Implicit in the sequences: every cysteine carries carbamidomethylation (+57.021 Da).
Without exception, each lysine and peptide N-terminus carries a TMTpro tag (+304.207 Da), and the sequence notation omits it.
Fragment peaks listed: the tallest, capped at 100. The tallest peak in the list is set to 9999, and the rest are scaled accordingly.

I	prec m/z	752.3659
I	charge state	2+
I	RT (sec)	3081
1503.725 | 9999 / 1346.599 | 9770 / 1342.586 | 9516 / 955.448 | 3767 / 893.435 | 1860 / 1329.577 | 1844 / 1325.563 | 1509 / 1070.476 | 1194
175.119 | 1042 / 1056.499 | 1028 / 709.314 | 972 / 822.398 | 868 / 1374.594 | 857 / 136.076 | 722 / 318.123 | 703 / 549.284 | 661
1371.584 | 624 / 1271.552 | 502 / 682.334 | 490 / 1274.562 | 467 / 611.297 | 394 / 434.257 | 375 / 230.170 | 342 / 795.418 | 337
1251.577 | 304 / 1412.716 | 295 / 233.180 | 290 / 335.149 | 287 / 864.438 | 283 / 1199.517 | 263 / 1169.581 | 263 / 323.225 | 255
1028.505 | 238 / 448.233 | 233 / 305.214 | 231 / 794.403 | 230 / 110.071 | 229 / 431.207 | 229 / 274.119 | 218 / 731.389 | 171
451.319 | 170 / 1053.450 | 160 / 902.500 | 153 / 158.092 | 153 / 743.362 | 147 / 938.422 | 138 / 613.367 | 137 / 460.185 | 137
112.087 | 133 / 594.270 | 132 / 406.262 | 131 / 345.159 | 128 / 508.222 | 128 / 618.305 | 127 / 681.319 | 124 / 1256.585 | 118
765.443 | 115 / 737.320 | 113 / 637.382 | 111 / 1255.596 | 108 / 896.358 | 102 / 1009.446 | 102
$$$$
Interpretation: EDCIAYICR
Confidence: 0.99
Calculated monoisotopic mass: 1502.7182 Da
Mass error: -0.7 ppm
Matched intensity: 49%
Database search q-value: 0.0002
Protein: Misshapen-like kinase 1 (Mink1, F1LP90)
Residues: 127-135
Organism: Rattus norvegicus
Measured neutral mass: 1502.717 Da
Order not fixed by the main ion series: none
Fragment annotation: 175.119 is y1, 335.149 is y2, 448.233 is y3, 611.297 is y4, 682.334 is y5, 795.418 is y6, 955.448 is y7, 1070.476 is y8, 434.257 is b1, 549.284 is b2, 709.314 is b3, 822.398 is b4, 893.435 is b5, 1056.499 is b6, 1169.581 is b7, 158.092 is y1-NH3, 318.123 is y2-NH3, 431.207 is y3-NH3, 594.270 is y4-NH3, 938.422 is y7-NH3, 1053.450 is y8-NH3, 406.262 is a1, 681.319 is a3, 794.403 is a4, 1028.505 is a6, 743.362 is precursor-H2O++, 1503.725 is precursor, 345.159 is internal-CIA, 460.185 is internal-DCIA, 508.222 is internal-CIAY, 112.087 is imm R-NH3, 136.076 is imm Y, 305.214 is whole tag

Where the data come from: The sample was prepared from Rattus norvegicus. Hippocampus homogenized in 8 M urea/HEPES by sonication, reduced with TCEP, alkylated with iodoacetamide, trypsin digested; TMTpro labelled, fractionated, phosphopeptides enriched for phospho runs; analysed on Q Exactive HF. Peptides were produced with trypsin as the protease. Source instrument: Q Exactive HF.